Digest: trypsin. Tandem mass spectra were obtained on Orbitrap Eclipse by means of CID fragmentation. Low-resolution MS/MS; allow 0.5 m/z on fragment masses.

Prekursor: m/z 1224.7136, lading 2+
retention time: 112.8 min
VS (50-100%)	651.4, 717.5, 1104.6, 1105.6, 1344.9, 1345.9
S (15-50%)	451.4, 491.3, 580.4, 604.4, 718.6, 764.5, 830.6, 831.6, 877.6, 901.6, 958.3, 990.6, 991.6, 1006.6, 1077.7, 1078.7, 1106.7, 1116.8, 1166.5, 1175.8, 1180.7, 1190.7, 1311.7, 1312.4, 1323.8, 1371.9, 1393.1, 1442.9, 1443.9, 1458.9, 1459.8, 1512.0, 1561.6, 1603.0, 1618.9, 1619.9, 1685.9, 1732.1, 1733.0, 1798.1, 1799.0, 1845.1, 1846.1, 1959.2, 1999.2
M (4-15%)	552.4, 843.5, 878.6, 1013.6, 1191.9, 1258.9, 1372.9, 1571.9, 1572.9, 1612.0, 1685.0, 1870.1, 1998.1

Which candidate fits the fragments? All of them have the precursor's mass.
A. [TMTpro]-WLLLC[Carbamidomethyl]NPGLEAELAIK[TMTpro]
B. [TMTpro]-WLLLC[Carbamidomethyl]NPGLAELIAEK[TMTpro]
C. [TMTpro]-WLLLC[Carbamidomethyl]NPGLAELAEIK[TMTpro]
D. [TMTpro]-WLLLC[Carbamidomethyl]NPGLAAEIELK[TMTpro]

Choice B ([TMTpro]-WLLLC[Carbamidomethyl]NPGLAELIAEK[TMTpro]).

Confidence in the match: very strong
Peaks accounted for:
1344.9,y10
1104.6,b6
1345.9,y10 13C
1105.6,b6 13C
717.5,b3
651.4,y3
830.6,b4
1618.9,y12
1077.7,y7
604.4,b2
1619.9,y12 13C
451.4,y1
990.6,b5
1733.0,y13 13C
1458.9,y11
1732.1,y13
764.5,y4
491.3,b1
1798.1,b13
1371.9,b9
877.6,y5
1846.1,y14 13C
1459.8,y11 13C
1443.9,b10 13C
1442.9,b10
991.6,b5 13C
718.6,b3 13C
1006.6,y6
1999.2,b15 13C
1845.1,y14
580.4,y2
1190.7,y8
831.6,b4 13C
1078.7,y7 13C
1572.9,b11 13C
1191.9,y8 13C
878.6,y5 13C
1372.9,b9 13C
1998.1,b15
1258.9,b8
1685.0,b12
1571.9,b11